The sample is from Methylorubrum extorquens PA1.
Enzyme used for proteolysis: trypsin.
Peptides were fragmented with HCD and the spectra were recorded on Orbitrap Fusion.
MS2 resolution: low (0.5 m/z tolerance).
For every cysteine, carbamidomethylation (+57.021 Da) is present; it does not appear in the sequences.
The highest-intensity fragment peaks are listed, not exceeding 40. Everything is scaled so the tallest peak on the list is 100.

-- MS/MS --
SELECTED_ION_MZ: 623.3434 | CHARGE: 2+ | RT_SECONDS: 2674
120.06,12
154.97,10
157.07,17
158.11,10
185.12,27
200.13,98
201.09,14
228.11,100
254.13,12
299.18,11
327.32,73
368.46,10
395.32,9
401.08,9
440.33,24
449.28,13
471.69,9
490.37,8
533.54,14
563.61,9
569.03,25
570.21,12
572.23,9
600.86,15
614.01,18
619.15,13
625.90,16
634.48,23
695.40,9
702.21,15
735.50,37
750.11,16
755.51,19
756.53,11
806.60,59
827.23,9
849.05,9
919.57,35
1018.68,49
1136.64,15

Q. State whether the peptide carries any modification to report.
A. No, none.

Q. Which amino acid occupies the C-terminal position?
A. Arginine, symbol R.

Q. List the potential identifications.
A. NIVIATGSDVTR
Chance of being right: 99%

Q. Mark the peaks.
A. y4 at 490.37, y6 +GS at 634.48, y7 +T at 735.50, y7^2 at 368.46, y8 +A at 806.60, y9 +I at 919.57, y10 +V at 1018.68, b2 +NI at 228.11, b3 +V at 327.32, b4 +I at 440.33, a2 at 200.13, a3 at 299.18

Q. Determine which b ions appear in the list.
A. b2, b3 and b4.

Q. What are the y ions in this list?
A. y4, y6, y7, y8, y9 and y10.

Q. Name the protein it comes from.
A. Dihydrolipoyl dehydrogenase (KEC54_09445, A0AAX3WJM0), residues 138 to 149; the same sequence is also encoded elsewhere (other genes: 3).

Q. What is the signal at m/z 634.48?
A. At m/z 634.48: y6, corresponding to the last 6 residues (GSDVTR), charge 1+.